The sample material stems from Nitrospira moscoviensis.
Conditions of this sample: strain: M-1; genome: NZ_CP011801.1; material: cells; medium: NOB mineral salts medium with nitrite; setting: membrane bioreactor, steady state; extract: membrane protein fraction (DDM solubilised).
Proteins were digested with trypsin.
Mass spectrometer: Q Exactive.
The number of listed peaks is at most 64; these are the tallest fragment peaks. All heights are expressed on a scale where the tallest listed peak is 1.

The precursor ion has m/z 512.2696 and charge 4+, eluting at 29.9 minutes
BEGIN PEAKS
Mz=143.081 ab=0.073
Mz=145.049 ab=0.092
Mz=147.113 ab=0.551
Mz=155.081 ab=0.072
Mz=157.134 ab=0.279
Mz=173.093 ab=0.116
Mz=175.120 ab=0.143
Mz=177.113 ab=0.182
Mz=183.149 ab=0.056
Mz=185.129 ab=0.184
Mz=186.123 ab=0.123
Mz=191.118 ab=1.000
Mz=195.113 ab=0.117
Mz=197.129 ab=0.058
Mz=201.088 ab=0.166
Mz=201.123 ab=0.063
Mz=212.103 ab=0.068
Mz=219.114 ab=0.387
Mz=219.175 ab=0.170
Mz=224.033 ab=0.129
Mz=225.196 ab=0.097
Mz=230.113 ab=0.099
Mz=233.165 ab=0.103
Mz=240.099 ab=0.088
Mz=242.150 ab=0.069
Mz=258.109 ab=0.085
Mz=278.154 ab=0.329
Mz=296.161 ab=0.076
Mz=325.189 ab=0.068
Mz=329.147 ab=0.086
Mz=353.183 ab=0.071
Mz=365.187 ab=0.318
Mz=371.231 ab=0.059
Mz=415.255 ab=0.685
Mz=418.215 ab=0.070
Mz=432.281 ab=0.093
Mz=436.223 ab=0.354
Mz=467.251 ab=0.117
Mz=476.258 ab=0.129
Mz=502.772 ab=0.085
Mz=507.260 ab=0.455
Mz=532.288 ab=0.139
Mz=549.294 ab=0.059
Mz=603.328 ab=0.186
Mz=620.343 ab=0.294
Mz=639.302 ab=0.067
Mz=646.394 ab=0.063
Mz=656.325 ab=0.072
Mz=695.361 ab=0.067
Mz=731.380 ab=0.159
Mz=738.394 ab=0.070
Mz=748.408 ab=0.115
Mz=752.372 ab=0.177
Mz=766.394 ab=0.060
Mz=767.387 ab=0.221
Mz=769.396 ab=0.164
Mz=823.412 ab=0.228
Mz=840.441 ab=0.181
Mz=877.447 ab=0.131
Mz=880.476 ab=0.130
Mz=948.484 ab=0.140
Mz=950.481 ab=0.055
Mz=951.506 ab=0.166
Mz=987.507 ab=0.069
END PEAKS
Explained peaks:
143.081,int(AA)
147.113,y1
157.134,int(AL-CO)
173.093,int(AE-CO)
185.129,int(AL)
186.123,int(GK)
191.118,a2
201.088,int(AE)
212.103,int(AAS-H2O)
219.114,b2
230.113,int(AAS)
240.099,int(EQ-H2O)
242.150,int(QL)
258.109,int(EQ)
278.154,y2
329.147,int(AEQ)
365.187,y3
418.215,y4-H2O
436.223,y4
507.260,y5
532.288,int(LFRD)
620.343,y6
731.380,y7-NH3
748.408,y7
877.447,y8
948.484,y9
950.481,b17^2+
Best candidate: FALFRDYGKAEQLAASMK
Confidence: very high, 99%
Modified residues: none
Matched intensity: 56%
Bonds covered: 10 of 17
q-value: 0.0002
Residues whose order the peaks leave open: F1-A2, L3-K9